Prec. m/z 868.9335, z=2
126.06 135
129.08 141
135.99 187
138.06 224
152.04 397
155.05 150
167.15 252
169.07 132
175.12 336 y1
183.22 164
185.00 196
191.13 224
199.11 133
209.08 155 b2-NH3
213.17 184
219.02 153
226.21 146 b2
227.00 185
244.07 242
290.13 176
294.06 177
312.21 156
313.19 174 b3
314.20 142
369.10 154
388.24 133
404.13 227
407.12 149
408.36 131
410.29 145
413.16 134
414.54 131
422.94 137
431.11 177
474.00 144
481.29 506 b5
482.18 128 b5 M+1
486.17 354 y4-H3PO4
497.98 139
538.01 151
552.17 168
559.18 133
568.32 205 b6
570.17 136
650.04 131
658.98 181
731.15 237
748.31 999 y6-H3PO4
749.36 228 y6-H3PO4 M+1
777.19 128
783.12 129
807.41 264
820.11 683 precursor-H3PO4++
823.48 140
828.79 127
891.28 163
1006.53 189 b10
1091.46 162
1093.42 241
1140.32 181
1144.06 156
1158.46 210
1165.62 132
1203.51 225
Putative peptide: KPSAPSLLPDFDLT(+79.97)R
Probability correct: 95%
Not ruled out: none
Elemental formula: C75H122N19O26P
Theoretical neutral mass: 1735.8546 Da
Precursor error: -1.2 ppm
Share of listed intensity explained: 31%
Cleavages seen: 6 of 14
Order not shown by the fragments: K1-P2, A4-P5, L7-D10, F11-T14

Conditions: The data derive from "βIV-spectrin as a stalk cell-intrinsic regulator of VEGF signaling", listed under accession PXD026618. Species: Mus musculus. Conditions of this sample: material: endothelial cells; extract: phosphopeptide enrichment, Fe-NTA. Mass spectrometer: Orbitrap Fusion Lumos. Fragment tolerance: 0.5 m/z.